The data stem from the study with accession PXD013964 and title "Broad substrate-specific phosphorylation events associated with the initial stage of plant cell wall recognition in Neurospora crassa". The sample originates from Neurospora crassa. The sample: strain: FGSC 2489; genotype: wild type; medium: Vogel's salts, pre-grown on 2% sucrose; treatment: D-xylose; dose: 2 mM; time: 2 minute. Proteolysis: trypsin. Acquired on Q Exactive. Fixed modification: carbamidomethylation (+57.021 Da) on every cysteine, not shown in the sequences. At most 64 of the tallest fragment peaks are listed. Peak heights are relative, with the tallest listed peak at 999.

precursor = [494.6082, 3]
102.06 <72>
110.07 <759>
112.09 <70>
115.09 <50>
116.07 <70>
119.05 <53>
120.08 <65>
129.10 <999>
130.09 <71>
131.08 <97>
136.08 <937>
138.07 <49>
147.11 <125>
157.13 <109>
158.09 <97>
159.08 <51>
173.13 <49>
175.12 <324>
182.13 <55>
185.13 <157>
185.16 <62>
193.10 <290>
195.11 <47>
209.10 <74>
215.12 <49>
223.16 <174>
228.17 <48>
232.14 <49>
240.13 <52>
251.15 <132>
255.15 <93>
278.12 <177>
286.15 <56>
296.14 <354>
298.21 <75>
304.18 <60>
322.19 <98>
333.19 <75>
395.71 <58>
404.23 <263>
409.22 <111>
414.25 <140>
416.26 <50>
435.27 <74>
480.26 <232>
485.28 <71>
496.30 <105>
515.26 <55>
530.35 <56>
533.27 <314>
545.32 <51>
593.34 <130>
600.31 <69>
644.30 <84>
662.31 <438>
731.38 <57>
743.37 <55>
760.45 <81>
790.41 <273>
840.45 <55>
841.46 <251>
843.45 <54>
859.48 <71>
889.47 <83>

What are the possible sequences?
#1 SAHIALVKEEATGR: 0.99

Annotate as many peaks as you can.
E immonium 102.06; H immonium 110.07; R-NH3 immonium 112.09; a2 131.08; int(IA-CO) 157.13; y1-NH3 158.09; b2 159.08; y1 175.12; int(IA) 185.13; int(AH) 209.10; y2-NH3 215.12; int(HI-CO) 223.16; int(VK) 228.17; y2 232.14; int(HI) 251.15; b3-H2O 278.12; b3 296.14; int(IAL) 298.21; int(AHI) 322.19; y3 333.19; y7++ 395.71; y4 404.23; b4 409.22; int(HIAL) 435.27; b5 480.26; y5-H2O 515.26; y5 533.27; b6 593.34; y6-H2O 644.30; y6 662.31; y7 790.41; y8 889.47

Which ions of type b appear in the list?
b2, b3, b4, b5 and b6.

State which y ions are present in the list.
y1, y2, y3, y4, y5, y6, y7 and y8.

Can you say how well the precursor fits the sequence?
Calculated m/z: 494.6072; error: +2.0 ppm.